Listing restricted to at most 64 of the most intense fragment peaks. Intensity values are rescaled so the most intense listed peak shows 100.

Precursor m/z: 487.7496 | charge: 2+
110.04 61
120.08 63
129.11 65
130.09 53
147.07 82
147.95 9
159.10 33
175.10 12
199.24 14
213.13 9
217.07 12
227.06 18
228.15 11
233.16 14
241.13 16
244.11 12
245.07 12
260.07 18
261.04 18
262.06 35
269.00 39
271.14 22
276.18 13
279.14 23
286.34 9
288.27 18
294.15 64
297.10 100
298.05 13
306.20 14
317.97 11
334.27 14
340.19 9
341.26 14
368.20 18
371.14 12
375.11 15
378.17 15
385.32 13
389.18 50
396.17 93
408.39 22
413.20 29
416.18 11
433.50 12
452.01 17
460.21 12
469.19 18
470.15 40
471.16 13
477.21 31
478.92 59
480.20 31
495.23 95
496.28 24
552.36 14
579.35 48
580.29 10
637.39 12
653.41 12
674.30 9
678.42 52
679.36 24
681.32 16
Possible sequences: {"[+27.9949]-MHVVWFK": "80%", "another sequence or form": "20%"}
Neutral mass: 973.485 Da
Peak assignments:
mz,ion
110.04,immonium H
120.08,immonium F
129.11,y1-H2O
147.07,y1
159.10,immonium W
269.00,a2
276.18,y2-H2O
279.14,b2-H2O
294.15,y2
297.10,b2
368.20,a3
378.17,b3-H2O
396.17,b3
408.39,y6 2+
477.21,b4-H2O
478.92,parent-H2O 2+
480.20,y3
495.23,b4
496.28,b4 13C
579.35,y4
580.29,y4 13C
678.42,y5
679.36,y5 13C
681.32,b5

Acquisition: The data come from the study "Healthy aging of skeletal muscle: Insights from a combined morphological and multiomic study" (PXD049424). The biological material was derived from Homo sapiens. Experimental condition: material: skeletal muscle biopsy; clinical group: healthy (no neuromuscular disorder); extract: whole tissue protein lysate, tryptic digest. Enzyme used for proteolysis: trypsin. The instrument in this experiment was Orbitrap Fusion Lumos; ions were fragmented by HCD. MS2 resolution: low (0.5 m/z tolerance).